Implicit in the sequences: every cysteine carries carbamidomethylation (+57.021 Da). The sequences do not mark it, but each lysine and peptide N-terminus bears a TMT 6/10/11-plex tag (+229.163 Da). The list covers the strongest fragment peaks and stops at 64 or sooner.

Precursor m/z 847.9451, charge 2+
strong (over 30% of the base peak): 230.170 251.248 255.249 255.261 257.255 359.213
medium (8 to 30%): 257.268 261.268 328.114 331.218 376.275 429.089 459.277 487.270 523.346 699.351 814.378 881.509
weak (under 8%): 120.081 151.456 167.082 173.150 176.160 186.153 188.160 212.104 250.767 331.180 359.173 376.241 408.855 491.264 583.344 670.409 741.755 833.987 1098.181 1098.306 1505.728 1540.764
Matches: {"EQPDDPNFFK": "99%"}
PTMs: only the fixed ones
Calculated monoisotopic mass: 1693.8717 Da
Precursor error: +2.3 ppm
Share of listed intensity explained: 39%
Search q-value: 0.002
Protein: Glutamate dehydrogenase (A0A3Q2DEG7)
Location: 43-52
Neutral mass: 1693.876 Da
Specificity: one end was not made by the enzyme
Interpreted peaks: 230.170 -> cleaved tag, 359.213 -> b(1), 814.378 -> b(5), 881.509 -> y(5), 487.270 -> b(2), 331.218 -> a(1), 376.275 -> y(1), 459.277 -> a(2), 328.114 -> internal PDD, 699.351 -> b(4), 523.346 -> y(2), 670.409 -> y(3), 359.173 -> internal PNF, 120.081 -> immonium F

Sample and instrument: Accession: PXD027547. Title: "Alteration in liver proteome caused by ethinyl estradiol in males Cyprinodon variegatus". Derived from Cyprinodon variegatus. Conditions of this sample: run type: fraction series; material: liver; sex: male; TMT mix: 5 ethinyl estradiol 100 ng/L pools and 5 solvent control (DMSO) pools; time: 7 days exposure. The sample was digested using trypsin. Instrument used: LTQ Orbitrap Elite.